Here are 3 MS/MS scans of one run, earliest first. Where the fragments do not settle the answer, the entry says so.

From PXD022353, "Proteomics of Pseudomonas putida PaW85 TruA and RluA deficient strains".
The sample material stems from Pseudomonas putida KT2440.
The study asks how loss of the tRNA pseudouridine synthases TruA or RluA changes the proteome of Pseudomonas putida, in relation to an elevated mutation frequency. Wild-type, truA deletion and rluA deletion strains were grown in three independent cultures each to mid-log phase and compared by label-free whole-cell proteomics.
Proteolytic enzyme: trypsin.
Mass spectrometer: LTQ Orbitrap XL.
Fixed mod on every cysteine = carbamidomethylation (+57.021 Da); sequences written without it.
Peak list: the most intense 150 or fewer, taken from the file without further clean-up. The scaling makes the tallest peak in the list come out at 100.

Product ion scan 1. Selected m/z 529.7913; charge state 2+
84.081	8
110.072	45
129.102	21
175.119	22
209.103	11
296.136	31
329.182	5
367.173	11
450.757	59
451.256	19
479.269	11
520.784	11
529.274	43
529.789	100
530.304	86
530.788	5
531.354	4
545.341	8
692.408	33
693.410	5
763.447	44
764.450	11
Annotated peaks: y1 175.12, y4 545.34, y5 692.41, y6 763.45, y7²⁺ 450.76, y8²⁺ 479.27, b3 296.14, b4 367.17, p-H2O²⁺ 520.78, p²⁺ 529.79, HA internal 209.10, immonium K-NH3 84.08, immonium H 110.07, y7²⁺ 13C 451.26, y5 13C 693.41, y6 13C 764.45
Best candidate: TGHAFIKER
Confidence: 0.99
Formula: C47H75N15O13 | Monoisotopic mass: 1057.5669 Da | Backbone bonds with an ion: 6 of 8 | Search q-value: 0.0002 | Protein's organism: Pseudomonas putida

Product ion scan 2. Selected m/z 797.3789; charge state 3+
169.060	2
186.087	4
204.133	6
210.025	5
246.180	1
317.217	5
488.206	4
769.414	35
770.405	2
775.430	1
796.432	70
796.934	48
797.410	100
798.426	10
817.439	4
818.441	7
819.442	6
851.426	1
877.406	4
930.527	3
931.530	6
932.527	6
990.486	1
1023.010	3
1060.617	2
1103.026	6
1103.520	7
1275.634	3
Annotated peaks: y2 246.18, y15²⁺ 851.43, y18²⁺ 1023.01, y19²⁺ 1103.03, b2 186.09, b2-NH3 169.06, y19²⁺ 13C 1103.52
Best candidate: GQCTELCGKDHGFMPVVVEVK
Confidence: 0.60
Alternative assignments: something else [0.40]

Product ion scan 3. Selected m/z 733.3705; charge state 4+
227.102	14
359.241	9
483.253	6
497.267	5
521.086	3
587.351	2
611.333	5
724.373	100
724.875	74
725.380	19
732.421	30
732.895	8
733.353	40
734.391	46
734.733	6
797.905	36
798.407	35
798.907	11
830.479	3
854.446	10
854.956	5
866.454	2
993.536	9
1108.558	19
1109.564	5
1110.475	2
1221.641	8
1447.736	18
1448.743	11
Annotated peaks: y3 359.24, y5 587.35, y7 830.48, y8 993.54, y8²⁺ 497.27, y9 1108.56, y10 1221.64, y10²⁺ 611.33, y12 1447.74, y12²⁺ 724.37, y12³⁺ 483.25, y13²⁺ 797.91, y14²⁺ 854.45, b10 1110.48, PE internal 227.10, y12²⁺ 13C 724.88, y12²⁺ 13C2 725.38, y13²⁺ 13C 798.41, y13²⁺ 13C2 798.91, y9 13C 1109.56, y12 13C 1448.74
Best candidate: GNYSM[Oxidation]GVKEQIIFPEIDYDKIDALR
Confidence: 0.90
Formula: C131H204N32O42S | Monoisotopic mass: 2929.4532 Da | Backbone bonds with an ion: 10 of 24 | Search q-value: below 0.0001 | Protein's organism: Pseudomonas putida